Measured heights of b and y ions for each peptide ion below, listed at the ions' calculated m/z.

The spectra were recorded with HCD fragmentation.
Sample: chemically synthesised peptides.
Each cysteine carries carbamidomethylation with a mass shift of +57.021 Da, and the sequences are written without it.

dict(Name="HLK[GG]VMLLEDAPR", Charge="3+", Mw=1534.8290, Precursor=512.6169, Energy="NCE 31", data={175.12: (9, "y1"), 251.15: (7, "b2"), 272.17: (11, "y2"), 343.21: (38, "y3"), 350.68: (7, "y6^2"), 362.20: (11, "b5^2"), 418.74: (10, "b6^2"), 458.24: (52, "y4"), 475.29: (5, "b7^2"), 493.29: (9, "b3"), 587.28: (100, "y5"), 592.36: (14, "b4"), 700.36: (64, "y6"), 723.40: (21, "b5"), 813.45: (18, "y7"), 836.48: (31, "b6"), 944.49: (5, "y8"), 949.57: (5, "b7")})

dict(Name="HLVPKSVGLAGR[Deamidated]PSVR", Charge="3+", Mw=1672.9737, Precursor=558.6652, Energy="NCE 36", data={175.12: (16, "y1"), 229.64: (10, "y4^2"), 251.15: (82, "b2"), 274.19: (2, "y2"), 331.70: (12, "b6^2"), 350.22: (75, "b3"), 361.22: (5, "y3"), 381.24: (5, "b7^2"), 409.75: (2, "b8^2"), 447.27: (2, "b4"), 458.27: (100, "y4"), 466.29: (3, "b9^2"), 575.37: (6, "b5"), 614.36: (3, "y12^2"), 615.36: (4, "y5"), 662.40: (4, "b6"), 662.89: (10, "y13^2"), 672.38: (49, "y6"), 712.42: (3, "y14^2"), 743.42: (57, "y7"), 761.47: (2, "b7"), 818.49: (3, "b8"), 856.50: (12, "y8"), 913.52: (41, "y9"), 931.57: (1, "b9"), 1012.59: (8, "y10"), 1099.62: (12, "y11"), 1227.72: (1, "y12")})

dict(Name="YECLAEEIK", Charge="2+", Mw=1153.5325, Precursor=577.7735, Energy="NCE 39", data={147.11: (59, "y1"), 260.20: (80, "y2"), 293.11: (66, "b2"), 389.24: (30, "y3"), 431.72: (1, "y7^2"), 453.14: (29, "b3"), 518.28: (41, "y4"), 589.32: (100, "y5"), 702.40: (50, "y6"), 862.43: (63, "y7"), 991.48: (23, "y8")})

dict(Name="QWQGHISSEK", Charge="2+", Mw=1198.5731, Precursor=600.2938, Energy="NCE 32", data={147.11: (39, "y1"), 276.16: (14, "y2"), 315.15: (23, "b2"), 350.68: (6, "y6^2"), 363.19: (25, "y3"), 379.20: (6, "y7^2"), 419.20: (2, "b7^2"), 443.22: (11, "y8^2"), 450.22: (80, "y4"), 527.24: (4, "b9^2"), 536.26: (12, "y9^2"), 563.30: (46, "y5"), 637.28: (3, "b5"), 700.36: (27, "y6"), 750.37: (7, "b6"), 757.38: (100, "y7"), 837.40: (3, "b7"), 885.44: (61, "y8"), 924.43: (2, "b8"), 1053.47: (7, "b9"), 1071.52: (11, "y9")})

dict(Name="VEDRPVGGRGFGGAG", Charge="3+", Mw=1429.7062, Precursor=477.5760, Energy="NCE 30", data={147.08: (9, "y2"), 229.12: (6, "b2"), 466.24: (1, "y11^2"), 483.76: (2, "b9^2"), 500.25: (4, "b4"), 544.29: (18, "y12^2"), 585.80: (1, "b11^2"), 601.80: (57, "y13^2"), 614.32: (10, "b12^2"), 642.83: (95, "b13^2"), 666.33: (100, "y14^2"), 678.33: (26, "y8"), 735.35: (6, "y9"), 931.47: (5, "y11")})

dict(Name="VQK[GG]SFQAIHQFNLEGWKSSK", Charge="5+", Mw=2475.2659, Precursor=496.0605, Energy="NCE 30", data={147.11: (21, "y1"), 228.13: (46, "b2"), 234.14: (8, "y2"), 235.64: (5, "b3^2"), 279.16: (3, "b4^2"), 318.18: (6, "y5^2"), 321.18: (41, "y3"), 346.69: (34, "y6^2"), 352.69: (4, "b5^2"), 411.21: (18, "y7^2"), 441.89: (2, "y11^3"), 449.27: (30, "y4"), 467.75: (13, "y8^2"), 470.27: (7, "b3"), 476.92: (3, "b11^3"), 487.58: (30, "y12^3"), 524.77: (9, "y9^2"), 525.28: (15, "y13^3"), 548.95: (31, "y14^3"), 557.30: (4, "b4"), 591.64: (7, "y15^3"), 598.31: (20, "y10^2"), 635.35: (16, "y5"), 640.66: (8, "y16^3"), 641.34: (11, "b10^2"), 662.34: (17, "y11^2"), 669.67: (14, "y17^3"), 692.37: (100, "y6"), 704.37: (6, "b5"), 714.87: (7, "b11^2"), 730.87: (37, "y12^2"), 771.89: (5, "b12^2"), 787.41: (11, "y13^2"), 821.42: (42, "y7"), 822.93: (17, "y14^2"), 886.96: (8, "y15^2"), 934.50: (12, "y8"), 1048.54: (6, "y9"), 1195.61: (5, "y10"), 1323.67: (3, "y11")})

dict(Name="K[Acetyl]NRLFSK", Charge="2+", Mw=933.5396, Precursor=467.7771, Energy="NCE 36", data={147.11: (86, "y1"), 234.14: (68, "y2"), 277.67: (6, "b4^2"), 285.16: (14, "b2"), 351.21: (2, "b5^2"), 381.21: (17, "y3"), 394.72: (3, "b6^2"), 441.26: (100, "b3"), 494.30: (3, "y4"), 554.34: (76, "b4"), 650.40: (10, "y5"), 701.41: (60, "b5"), 764.44: (25, "y6"), 788.44: (72, "b6")})

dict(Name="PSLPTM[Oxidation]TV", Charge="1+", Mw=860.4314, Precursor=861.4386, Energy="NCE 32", data={185.09: (7, "b2"), 219.13: (1, "y2"), 298.18: (7, "b3"), 366.17: (17, "y3"), 395.23: (5, "b4"), 467.22: (8, "y4"), 496.28: (4, "b5"), 564.27: (100, "y5"), 643.31: (4, "b6"), 677.35: (15, "y6"), 744.36: (2, "b7")})

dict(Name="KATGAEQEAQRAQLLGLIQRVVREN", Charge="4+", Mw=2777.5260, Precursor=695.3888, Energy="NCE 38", data={133.06: (11, "y1"), 200.14: (33, "b2"), 301.19: (6, "b3"), 358.21: (2, "b4"), 418.20: (4, "y3"), 429.25: (2, "b5"), 507.30: (4, "y8^2"), 517.27: (6, "y4"), 589.02: (2, "y15^3"), 592.35: (7, "y10^2"), 616.34: (7, "y5"), 621.32: (4, "b12^2"), 648.89: (7, "y11^2"), 655.39: (20, "y17^3"), 685.34: (6, "b13^2"), 686.35: (4, "b7"), 698.40: (9, "y18^3"), 705.43: (6, "y12^2"), 741.09: (24, "y19^3"), 741.89: (4, "b14^2"), 754.76: (2, "b21^3"), 769.46: (6, "y13^2"), 784.10: (19, "y20^3"), 804.98: (11, "y14^2"), 807.78: (15, "y21^3"), 826.79: (46, "y22^3"), 826.94: (4, "b16^2"), 860.47: (100, "y23^3"), 883.48: (15, "b17^2"), 884.15: (83, "y24^3")})

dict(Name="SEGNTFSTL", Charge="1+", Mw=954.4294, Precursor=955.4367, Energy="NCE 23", data={217.08: (3, "b2"), 233.15: (8, "y2"), 320.18: (4, "y3"), 388.15: (13, "b4"), 467.25: (19, "y4"), 489.19: (56, "b5"), 568.30: (27, "y5"), 636.26: (100, "b6"), 682.34: (6, "y6"), 723.29: (57, "b7"), 739.36: (34, "y7"), 868.40: (3, "y8")})